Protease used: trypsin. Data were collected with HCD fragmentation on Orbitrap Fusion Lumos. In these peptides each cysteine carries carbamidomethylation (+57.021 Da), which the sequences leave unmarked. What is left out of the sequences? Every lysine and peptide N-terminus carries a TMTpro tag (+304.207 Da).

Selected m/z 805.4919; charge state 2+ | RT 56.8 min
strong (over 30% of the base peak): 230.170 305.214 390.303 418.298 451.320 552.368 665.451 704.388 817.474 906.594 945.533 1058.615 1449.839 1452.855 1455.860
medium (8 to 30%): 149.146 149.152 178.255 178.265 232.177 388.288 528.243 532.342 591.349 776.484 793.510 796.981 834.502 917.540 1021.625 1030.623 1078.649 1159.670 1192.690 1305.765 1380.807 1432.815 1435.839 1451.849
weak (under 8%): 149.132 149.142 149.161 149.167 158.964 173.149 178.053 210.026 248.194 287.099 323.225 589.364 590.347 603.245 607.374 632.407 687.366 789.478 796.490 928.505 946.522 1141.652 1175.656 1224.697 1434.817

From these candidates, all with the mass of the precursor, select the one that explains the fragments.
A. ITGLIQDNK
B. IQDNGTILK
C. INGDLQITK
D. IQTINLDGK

It is C, INGDLQITK.

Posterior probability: 0.99
Annotated peaks:
451.320 y(1)
552.368 y(2)
665.451 y(3)
793.510 y(4)
906.594 y(5)
1021.625 y(6)
1078.649 y(7)
1192.690 y(8)
418.298 b(1)
532.342 b(2)
589.364 b(3)
704.388 b(4)
817.474 b(5)
945.533 b(6)
1058.615 b(7)
1159.670 b(8)
776.484 y(4)-NH3
1175.656 y(8)-NH3
687.366 b(4)-NH3
928.505 b(6)-NH3
1141.652 b(8)-H2O
390.303 a(1)
789.478 a(5)
917.540 a(6)
1030.623 a(7)
796.490 prec-H2O^2
796.981 prec-NH3^2
287.099 int. NGD
305.214 cleaved tag